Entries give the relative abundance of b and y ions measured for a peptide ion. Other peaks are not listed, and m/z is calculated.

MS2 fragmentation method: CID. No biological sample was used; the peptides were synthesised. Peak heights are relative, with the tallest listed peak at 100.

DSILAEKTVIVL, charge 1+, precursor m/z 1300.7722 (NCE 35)
- (429.2344 2) (b4+)
- (443.3228 1) (y4+)
- (500.2715 2) (b5+)
- (544.3705 1) (y5+)
- (629.3141 10) (b6+)
- (672.4655 3) (y6+)
- (757.4091 9) (b7+)
- (801.5081 3) (y7+)
- (858.4567 18) (b8+)
- (872.5452 1) (y8+)
- (957.5251 39) (b9+)
- (985.6292 2) (y9+)
- (1070.6093 59) (b10+)
- (1098.7133 1) (y10+)
- (1169.6776 100) (b11+)
- (1185.7454 8) (y11+)

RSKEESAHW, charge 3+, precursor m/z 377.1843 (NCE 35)
- (205.0972 13) (y1+)
- (207.1002 1) (y3++)
- (250.6162 1) (y4++)
- (251.1426 4) (b4++)
- (315.1375 1) (y5++)
- (315.6639 3) (b5++)
- (342.1561 3) (y2+)
- (359.1799 2) (b6++)
- (372.2354 5) (b3+)
- (394.6985 1) (b7++)
- (413.1932 1) (y3+)
- (443.7063 1) (y7++)
- (463.2279 100) (b8++)
- (487.2223 1) (y8++)
- (500.2252 6) (y4+)
- (501.2780 3) (b4+)
- (629.2678 3) (y5+)
- (630.3206 1) (b5+)
- (717.3526 1) (b6+)
- (758.3104 1) (y6+)
- (788.3897 1) (b7+)
- (886.4053 1) (y7+)

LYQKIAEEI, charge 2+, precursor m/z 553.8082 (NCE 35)
- (261.1445 11) (y2+)
- (267.1577 1) (b4++)
- (277.1547 36) (b2+)
- (359.2183 1) (b6++)
- (390.1871 18) (y3+)
- (405.2133 17) (b3+)
- (415.7346 10) (y7++)
- (461.2242 11) (y4+)
- (488.2609 49) (b8++)
- (497.2662 15) (y8++)
- (533.3082 9) (b4+)
- (574.3083 8) (y5+)
- (646.3923 19) (b5+)
- (702.4033 36) (y6+)
- (717.4294 55) (b6+)
- (830.4618 100) (y7+)
- (846.4720 41) (b7+)
- (975.5146 37) (b8+)
- (993.5251 7) (y8+)

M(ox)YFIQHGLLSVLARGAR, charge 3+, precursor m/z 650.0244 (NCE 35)
- (230.1430 1) (y4++)
- (246.1561 1) (y2+)
- (265.6615 1) (y5++)
- (303.1775 1) (y3+)
- (311.1060 9) (b2+)
- (322.2036 2) (y6++)
- (415.2538 3) (y8++)
- (418.6916 2) (b6++)
- (447.2024 3) (b7++)
- (458.1744 19) (b3+)
- (459.2786 4) (y4+)
- (471.7958 3) (y9++)
- (528.3378 4) (y10++)
- (530.3157 5) (y5+)
- (556.8486 29) (y11++)
- (560.2864 9) (b9++)
- (571.2585 9) (b4+)
- (603.8024 1) (b10++)
- (625.3780 53) (y12++)
- (643.3998 19) (y6+)
- (653.3367 1) (b11++)
- (689.4073 61) (y13++)
- (699.3171 2) (b5+)
- (709.8787 3) (b12++)
- (742.4683 3) (y7+)
- (745.3972 4) (b13++)
- (745.9493 77) (y14++)
- (819.4835 100) (y15++)
- (823.4478 9) (b14++)
- (829.5002 3) (y8+)
- (836.3760 13) (b6+)
- (851.9585 5) (b15++)
- (893.3975 1) (b7+)
- (901.0152 22) (y16++)
- (942.5844 1) (y9+)
- (1006.4815 1) (b8+)
- (1055.6683 2) (y10+)
- (1112.6898 1) (y11+)
- (1119.5656 1) (b9+)
- (1305.6660 1) (b11+)
- (1418.7501 1) (b12+)

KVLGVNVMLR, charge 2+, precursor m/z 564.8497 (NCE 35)
- (175.1190 8) (y1+)
- (228.1707 6) (b2+)
- (249.1759 1) (b5++)
- (288.2030 17) (y2+)
- (306.1974 1) (b6++)
- (341.2547 7) (b3+)
- (366.2153 3) (y6++)
- (394.7260 2) (y7++)
- (398.2762 3) (b4+)
- (419.2435 6) (y3+)
- (421.2519 1) (b8++)
- (451.2680 7) (y8++)
- (497.3446 12) (b5+)
- (500.8022 8) (y9++)
- (518.3119 8) (y4+)
- (611.3875 3) (b6+)
- (632.3549 25) (y5+)
- (710.4559 5) (b7+)
- (731.4233 9) (y6+)
- (788.4447 55) (y7+)
- (841.4964 2) (b8+)
- (901.5288 100) (y8+)
- (954.5805 7) (b9+)
- (1000.5972 60) (y9+)

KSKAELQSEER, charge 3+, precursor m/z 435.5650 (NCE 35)
- (172.6183 1) (b3++)
- (175.1190 14) (y1+)
- (208.1368 1) (b4++)
- (216.1343 5) (b2+)
- (217.1057 2) (y3++)
- (260.6217 3) (y4++)
- (272.6581 2) (b5++)
- (304.1616 42) (y2+)
- (324.6510 7) (y5++)
- (329.2001 8) (b6++)
- (344.2292 3) (b3+)
- (381.1931 6) (y6++)
- (393.2294 11) (b7++)
- (415.2664 7) (b4+)
- (445.7143 1) (y7++)
- (481.2329 1) (y8++)
- (501.2667 17) (b9++)
- (520.2361 83) (y4+)
- (544.3090 8) (b5+)
- (545.2804 7) (y9++)
- (565.7880 7) (b10++)
- (588.7964 100) (y10++)
- (648.2947 18) (y5+)
- (657.3930 8) (b6+)
- (761.3788 1) (y6+)
- (785.4516 3) (b7+)
- (872.4836 1) (b8+)
- (890.4214 2) (y7+)
- (961.4585 1) (y8+)

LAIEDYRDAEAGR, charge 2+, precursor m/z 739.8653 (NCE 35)
- (232.1404 1) (y2+)
- (298.2125 3) (b3+)
- (303.1775 49) (y3+)
- (387.6963 3) (y7++)
- (427.2551 4) (b4+)
- (431.2269 1) (b7++)
- (432.2201 7) (y4+)
- (469.2279 100) (y8++)
- (503.2572 52) (y5+)
- (524.2589 4) (b9++)
- (526.7414 20) (y9++)
- (542.2820 3) (b5+)
- (591.2627 4) (y10++)
- (618.2842 17) (y6+)
- (647.8047 10) (y11++)
- (683.3233 10) (y12++)
- (705.3454 3) (b6+)
- (774.3853 1) (y7+)
- (861.4465 5) (b7+)
- (937.4486 6) (y8+)
- (976.4734 62) (b8+)
- (1047.5105 7) (b9+)
- (1052.4756 1) (y9+)
- (1176.5531 45) (b10+)
- (1181.5182 1) (y10+)
- (1247.5902 6) (b11+)
- (1294.6022 2) (y11+)
- (1304.6117 8) (b12+)

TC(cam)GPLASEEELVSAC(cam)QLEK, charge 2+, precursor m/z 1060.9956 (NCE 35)
- (319.1071 1) (b3+)
- (389.2395 2) (y3+)
- (416.1598 1) (b4+)
- (517.2980 4) (y4+)
- (524.2788 1) (y9++)
- (529.2439 2) (b5+)
- (600.2810 6) (b6+)
- (653.3214 1) (y11++)
- (677.3287 16) (y5+)
- (687.3130 3) (b7+)
- (717.8427 1) (y12++)
- (748.3658 12) (y6+)
- (761.3587 1) (y13++)
- (816.3557 4) (b8+)
- (835.3978 100) (y7+)
- (853.4193 1) (y15++)
- (901.9457 5) (y16++)
- (930.4564 26) (y17++)
- (934.4662 28) (y8+)
- (945.3982 4) (b9+)
- (1010.4717 3) (y18++)
- (1047.5503 13) (y9+)
- (1074.4408 3) (b10+)
- (1176.5929 12) (y10+)
- (1187.5249 11) (b11+)
- (1286.5933 33) (b12+)
- (1305.6355 13) (y11+)
- (1373.6254 3) (b13+)
- (1434.6781 13) (y12+)
- (1444.6625 5) (b14+)
- (1521.7101 40) (y13+)
- (1592.7472 10) (y14+)
- (1604.6931 2) (b15+)
- (1705.8313 1) (y15+)
- (1732.7517 2) (b16+)
- (1802.8840 2) (y16+)
- (1845.8357 2) (b17+)
- (1859.9055 3) (y17+)
- (1974.8783 2) (b18+)

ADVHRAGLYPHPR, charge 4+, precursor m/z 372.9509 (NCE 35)
- (137.0817 1) (y3+++)
- (169.4326 1) (y4+++)
- (175.1190 3) (y1+)
- (187.0713 9) (b2+)
- (205.1190 1) (y3++)
- (212.1030 1) (b4++)
- (223.7871 1) (y5+++)
- (236.4576 1) (b7+++)
- (253.6453 13) (y4++)
- (261.4818 1) (y6+++)
- (272.1717 34) (y2+)
- (274.1523 1) (b8+++)
- (286.1397 1) (b3+)
- (290.1535 4) (b5++)
- (325.6721 2) (b6++)
- (335.1770 4) (y5++)
- (354.1828 2) (b7++)
- (356.2017 25) (y9+++)
- (391.7190 6) (y6++)
- (401.8880 64) (y10+++)
- (406.5440 18) (b11+++)
- (409.2306 5) (y3+)
- (410.7249 3) (b8++)
- (420.2298 3) (y7++)
- (423.1987 3) (b4+)
- (434.9108 100) (y11+++)
- (455.7483 4) (y8++)
- (473.2531 52) (y12+++)
- (492.2565 12) (b9++)
- (506.2834 18) (y4+)
- (533.7989 3) (y9++)
- (540.7829 11) (b10++)
- (579.2997 1) (b5+)
- (602.3283 6) (y10++)
- (609.3123 1) (b11++)
- (650.3369 1) (b6+)
- (651.8625 1) (y11++)
- (657.8387 1) (b12++)
- (669.3467 1) (y5+)
- (707.3583 1) (b7+)
- (782.4308 1) (y6+)
- (820.4424 1) (b8+)
- (839.4523 1) (y7+)
- (910.4894 1) (y8+)
- (983.5057 1) (b9+)
- (1080.5585 1) (b10+)

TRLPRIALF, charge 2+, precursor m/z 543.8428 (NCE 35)
- (166.0863 34) (y1+)
- (258.1561 19) (b2+)
- (279.1703 18) (y2+)
- (310.2000 4) (y5++)
- (312.7007 37) (b5++)
- (350.2074 63) (y3+)
- (369.2427 10) (b6++)
- (371.2401 8) (b3+)
- (404.7612 30) (b7++)
- (415.2683 7) (y7++)
- (461.3033 100) (b8++)
- (463.2915 6) (y4+)
- (468.2929 3) (b4+)
- (493.3189 24) (y8++)
- (619.3926 5) (y5+)
- (624.3940 3) (b5+)
- (716.4454 50) (y6+)
- (737.4781 56) (b6+)
- (808.5152 5) (b7+)
- (829.5294 62) (y7+)
- (921.5992 43) (b8+)
- (985.6306 1) (y8+)

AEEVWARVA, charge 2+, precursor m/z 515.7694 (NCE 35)
- (189.1234 11) (y2+)
- (201.0870 19) (b2+)
- (301.6741 2) (y5++)
- (330.1296 21) (b3+)
- (345.2245 21) (y3+)
- (351.2083 1) (y6++)
- (415.7296 4) (y7++)
- (416.2616 41) (y4+)
- (421.7114 35) (b7++)
- (429.1980 41) (b4+)
- (471.2456 100) (b8++)
- (480.2509 3) (y8++)
- (602.3409 79) (y5+)
- (615.2773 19) (b5+)
- (686.3144 13) (b6+)
- (701.4093 18) (y6+)
- (830.4519 24) (y7+)
- (842.4155 36) (b7+)
- (941.4839 3) (b8+)
- (959.4945 1) (y8+)